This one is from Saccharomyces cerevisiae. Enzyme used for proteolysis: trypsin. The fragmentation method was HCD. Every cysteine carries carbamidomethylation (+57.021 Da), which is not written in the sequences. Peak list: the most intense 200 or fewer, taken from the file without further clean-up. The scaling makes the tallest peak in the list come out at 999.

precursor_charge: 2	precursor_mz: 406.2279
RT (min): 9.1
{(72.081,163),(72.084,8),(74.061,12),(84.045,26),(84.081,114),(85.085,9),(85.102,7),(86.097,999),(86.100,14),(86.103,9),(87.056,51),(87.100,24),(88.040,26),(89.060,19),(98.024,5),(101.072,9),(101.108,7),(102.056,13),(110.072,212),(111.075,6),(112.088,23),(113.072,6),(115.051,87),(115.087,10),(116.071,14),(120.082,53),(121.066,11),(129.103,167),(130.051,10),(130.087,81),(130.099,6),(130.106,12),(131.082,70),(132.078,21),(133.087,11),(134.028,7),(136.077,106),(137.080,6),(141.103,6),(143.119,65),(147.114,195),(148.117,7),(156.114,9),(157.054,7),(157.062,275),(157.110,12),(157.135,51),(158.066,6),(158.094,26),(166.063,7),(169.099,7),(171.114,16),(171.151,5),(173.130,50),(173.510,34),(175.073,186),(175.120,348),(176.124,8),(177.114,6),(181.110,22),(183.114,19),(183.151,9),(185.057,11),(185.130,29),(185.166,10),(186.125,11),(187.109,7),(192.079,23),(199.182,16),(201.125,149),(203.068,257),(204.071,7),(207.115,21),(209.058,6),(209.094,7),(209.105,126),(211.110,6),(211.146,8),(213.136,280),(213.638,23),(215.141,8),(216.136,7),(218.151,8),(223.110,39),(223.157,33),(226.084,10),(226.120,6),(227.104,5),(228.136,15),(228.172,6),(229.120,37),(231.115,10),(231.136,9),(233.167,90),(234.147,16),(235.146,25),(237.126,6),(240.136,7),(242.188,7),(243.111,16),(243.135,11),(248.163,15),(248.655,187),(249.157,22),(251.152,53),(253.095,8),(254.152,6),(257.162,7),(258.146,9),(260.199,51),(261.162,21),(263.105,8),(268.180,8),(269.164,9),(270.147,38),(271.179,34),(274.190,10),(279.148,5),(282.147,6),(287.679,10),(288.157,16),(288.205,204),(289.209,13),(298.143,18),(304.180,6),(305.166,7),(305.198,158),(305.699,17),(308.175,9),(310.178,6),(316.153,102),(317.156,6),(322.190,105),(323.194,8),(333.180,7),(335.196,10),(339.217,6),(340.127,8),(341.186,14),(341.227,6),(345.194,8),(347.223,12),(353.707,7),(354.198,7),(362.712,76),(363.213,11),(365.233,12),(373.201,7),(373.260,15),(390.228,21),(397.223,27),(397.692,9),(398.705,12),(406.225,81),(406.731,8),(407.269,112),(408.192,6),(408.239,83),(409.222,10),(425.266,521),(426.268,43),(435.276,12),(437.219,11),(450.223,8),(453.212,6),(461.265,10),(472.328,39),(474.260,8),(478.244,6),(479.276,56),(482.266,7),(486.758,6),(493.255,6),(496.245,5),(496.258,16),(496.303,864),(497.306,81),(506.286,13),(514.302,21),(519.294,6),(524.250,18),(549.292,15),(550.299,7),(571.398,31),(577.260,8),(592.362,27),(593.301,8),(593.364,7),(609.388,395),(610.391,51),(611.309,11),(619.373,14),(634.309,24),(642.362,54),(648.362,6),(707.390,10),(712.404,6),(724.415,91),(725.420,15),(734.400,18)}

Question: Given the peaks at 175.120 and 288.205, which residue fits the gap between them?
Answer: Taking the difference yields 113.085, in agreement with leucine or isoleucine (L/I), residue mass 113.084.

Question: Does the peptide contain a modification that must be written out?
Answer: None.

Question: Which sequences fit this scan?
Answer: SDLAHLR, probability 99%

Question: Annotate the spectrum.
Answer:
175.120 y1 +R
288.205 y2 +L
425.266 y3 +H
496.303 y4 +A
248.655 y4^2
609.388 y5 +L
305.198 y5^2
724.415 y6 +D
362.712 y6^2
203.068 b2 +SD
316.153 b3 +L
524.250 b5 +AH
157.110 y1-18
158.094 y1-17
271.179 y2-17
408.239 y3-17
479.276 y4-17
592.362 y5-17
707.390 y6-17
353.707 y6-18^2
354.198 y6-17^2
185.057 b2-18
298.143 b3-18
175.073 a2
288.157 a3
496.258 a5
397.223 prec-18^2
406.225 prec^2
157.135 int. LA-28
181.110 int. AH-28
185.130 int. LA
201.125 int. DL-28
209.105 int. AH
223.157 int. HL-28
229.120 int. DL
251.152 int. HL
322.190 int. LAH
435.276 int. LAHL
437.219 int. DLAH
86.097 immonium L/I
88.040 immonium D
110.072 immonium H
112.088 immonium R-17
111.075 immonium H iso1
176.124 y1 iso1
204.071 b2 iso1
249.157 y4^2 iso1
289.209 y2 iso1
305.699 y5^2 iso1
317.156 b3 iso1
323.194 int. LAH iso1
363.213 y6^2 iso1
406.731 prec^2 iso1
426.268 y3 iso1
497.306 y4 iso1
593.364 y5-17 iso1
610.391 y5 iso1
725.420 y6 iso1

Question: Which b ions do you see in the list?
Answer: b2, b3 and b5.

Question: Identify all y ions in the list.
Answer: y1, y2, y3, y4, y5 and y6.

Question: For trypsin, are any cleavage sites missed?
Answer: No missed cleavages.

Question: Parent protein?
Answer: GTP-binding protein YPT31/YPT8 (YPT31, P38555), residues 128 to 134; number of other genes with the same peptide: 1.